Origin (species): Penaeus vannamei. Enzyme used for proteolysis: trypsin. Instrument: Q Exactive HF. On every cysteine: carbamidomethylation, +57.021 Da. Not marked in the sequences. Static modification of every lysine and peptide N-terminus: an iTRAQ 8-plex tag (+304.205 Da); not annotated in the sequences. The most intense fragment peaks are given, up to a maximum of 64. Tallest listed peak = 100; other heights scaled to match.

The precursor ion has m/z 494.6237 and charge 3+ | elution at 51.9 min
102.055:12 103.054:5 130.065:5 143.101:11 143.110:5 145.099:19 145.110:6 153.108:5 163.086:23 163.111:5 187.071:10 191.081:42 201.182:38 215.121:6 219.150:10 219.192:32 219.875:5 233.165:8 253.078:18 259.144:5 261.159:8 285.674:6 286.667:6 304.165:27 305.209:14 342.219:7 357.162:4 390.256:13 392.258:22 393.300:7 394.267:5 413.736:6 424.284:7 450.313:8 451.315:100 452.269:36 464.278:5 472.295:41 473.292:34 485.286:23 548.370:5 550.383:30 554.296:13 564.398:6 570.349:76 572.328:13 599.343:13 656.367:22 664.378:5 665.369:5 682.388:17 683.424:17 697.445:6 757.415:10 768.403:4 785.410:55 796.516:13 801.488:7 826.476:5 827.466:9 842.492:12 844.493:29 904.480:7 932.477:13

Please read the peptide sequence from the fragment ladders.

The precursor has m/z 494.6237 and charge 3+, which gives a neutral mass of 1480.849 Da.

Here is the y series, read from the C-terminus and starting from water plus a proton (19.018):
y1 451.315: +432.297 = K(+304.21)
y2 550.383: +99.068 = V
y3 697.445: +147.062 = F
Going from the last y ion to the whole peptide (MH+): 784.41 = residues not identified by this step

Reading the b ions from the N-terminus, with a proton (1.007) as the start:
b2 599.343: +598.336 = a mass that would fit F + F, after taking off the terminal +304.21
b3 656.367: +57.024 = G
b4 785.410: +129.043 = E
b5 932.477: +147.067 = F
Last b -> MH+ - H2O (whole peptide): 531.37 = maybe K(+304.21) + V; order not shown

That gives <gap 598.336>GEFVK; these steps do not settle the rest.

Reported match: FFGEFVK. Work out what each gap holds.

(itraq8)-FF accounts for the 598.336 gap (calc. 598.342).
The peptide's calculated mass is 1480.854 Da.

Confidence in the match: 0.95
Fragment ions: 102.055 = imm. E, 305.209 = tag ion, 424.284 = a1+, 451.315 = y1+, 550.383 = y2+, 599.343 = b2+, 656.367 = b3+, 697.445 = y3+, 757.415 = a4+, 785.410 = b4+, 904.480 = a5+, 932.477 = b5+